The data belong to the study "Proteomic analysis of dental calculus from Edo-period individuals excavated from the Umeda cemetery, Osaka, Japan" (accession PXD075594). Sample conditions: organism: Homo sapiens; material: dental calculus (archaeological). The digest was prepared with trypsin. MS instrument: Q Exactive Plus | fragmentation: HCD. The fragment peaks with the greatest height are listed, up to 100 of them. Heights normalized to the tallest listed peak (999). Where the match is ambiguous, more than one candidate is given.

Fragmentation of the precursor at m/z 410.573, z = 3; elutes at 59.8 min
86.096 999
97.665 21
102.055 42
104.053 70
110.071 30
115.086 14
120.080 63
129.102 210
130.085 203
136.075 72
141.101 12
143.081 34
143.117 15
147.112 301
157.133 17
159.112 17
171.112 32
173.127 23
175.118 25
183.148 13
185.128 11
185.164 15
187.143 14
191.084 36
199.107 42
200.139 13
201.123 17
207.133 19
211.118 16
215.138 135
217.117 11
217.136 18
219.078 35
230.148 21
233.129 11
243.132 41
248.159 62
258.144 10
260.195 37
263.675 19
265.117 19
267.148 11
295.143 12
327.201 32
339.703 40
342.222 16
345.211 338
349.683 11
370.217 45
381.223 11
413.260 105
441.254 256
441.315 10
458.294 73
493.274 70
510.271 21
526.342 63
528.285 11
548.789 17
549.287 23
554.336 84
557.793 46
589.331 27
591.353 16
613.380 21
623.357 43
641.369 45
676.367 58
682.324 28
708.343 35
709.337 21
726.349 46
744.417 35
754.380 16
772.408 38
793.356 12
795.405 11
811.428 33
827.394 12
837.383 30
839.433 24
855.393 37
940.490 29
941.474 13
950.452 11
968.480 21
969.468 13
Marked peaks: 147.112 (y1); 248.159 (y2); 345.211 (y3); 458.294 (y4); 589.331 (y5); 676.367 (y6); 370.217 (b4); 441.254 (b5); 554.336 (b6); 641.369 (b7); 772.408 (b8); 129.102 (y1-H2O); 130.085 (y1-NH3); 230.148 (y2-H2O); 327.201 (y3-H2O); 493.274 (y10-NH3^2); 211.118 (b2-NH3); 623.357 (b7-H2O); 342.222 (a4); 413.260 (a5); 526.342 (a6); 744.417 (a8); 115.086 (int. AA-CO); 143.081 (int. AA); 157.133 (int. AL-CO); 171.112 (int. PT-CO); 173.127 (int. LS-CO); 185.128 (int. AL); 191.084 (int. SM-CO); 199.107 (int. PT); 201.123 (int. LS); 219.078 (int. SM); 86.096 (imm L/I); 104.053 (imm M)
Sequence: ARAAALSMIPTK [99%]
Mods: none | Elemental formula: C53H96N16O15S | Theoretical neutral mass: 1228.6962 Da | Cleavages seen: 8 of 11 | Neutral mass: 1228.697 Da